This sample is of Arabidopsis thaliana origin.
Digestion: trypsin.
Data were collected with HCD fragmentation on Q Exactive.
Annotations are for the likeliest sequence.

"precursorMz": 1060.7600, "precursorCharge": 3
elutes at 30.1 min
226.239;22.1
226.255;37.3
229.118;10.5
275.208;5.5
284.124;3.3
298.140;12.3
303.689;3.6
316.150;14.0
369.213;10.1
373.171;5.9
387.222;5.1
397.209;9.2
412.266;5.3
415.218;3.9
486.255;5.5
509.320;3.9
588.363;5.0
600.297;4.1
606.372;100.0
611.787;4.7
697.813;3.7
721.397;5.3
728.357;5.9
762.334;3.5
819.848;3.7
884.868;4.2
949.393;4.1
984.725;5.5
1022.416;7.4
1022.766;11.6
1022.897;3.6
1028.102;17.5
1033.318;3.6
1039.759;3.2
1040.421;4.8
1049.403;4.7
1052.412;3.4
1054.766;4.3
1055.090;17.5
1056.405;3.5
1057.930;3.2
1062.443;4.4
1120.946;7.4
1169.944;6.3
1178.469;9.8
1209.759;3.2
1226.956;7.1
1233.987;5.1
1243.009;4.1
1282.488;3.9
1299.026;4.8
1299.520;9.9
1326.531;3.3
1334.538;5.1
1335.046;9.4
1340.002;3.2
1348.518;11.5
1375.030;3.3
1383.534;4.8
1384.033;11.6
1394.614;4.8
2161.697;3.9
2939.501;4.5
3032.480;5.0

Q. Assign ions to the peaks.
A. y2 = 275.208; y3 = 412.266; y4 = 509.320; y5 = 606.372; y5++ = 303.689; y6 = 721.397; y10++ = 611.787; y12 = 1394.614; y12++ = 697.813; y13++ = 762.334; y14++ = 819.848; y17++ = 1022.416; y18++ = 1057.930; y20++ = 1169.944; y21++ = 1226.956; y24++ = 1383.534; y26+++ = 984.725; b2 = 229.118; b3 = 316.150; b4 = 415.218; b5 = 486.255; b6 = 600.297; b7 = 728.357; y20-H3PO4++ = 1120.946; y23-H3PO4++ = 1299.026; y24-H3PO4++ = 1334.538; b3-H2O = 298.140; b4-H2O = 397.209; b10-NH3 = 1049.403; a4 = 387.222; parent-H3PO4+++ = 1028.102; parent-NH3+++ = 1055.090; internal-DSVA = 373.171; y23-H3PO4++ M+1 = 1299.520; y24-H3PO4++ M+1 = 1335.046; y24++ M+1 = 1384.033

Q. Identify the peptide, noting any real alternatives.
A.
1) LDSVANQNGS[Phospho]AM[Oxidation]EEDEGDEEQDDPPHKK: 99%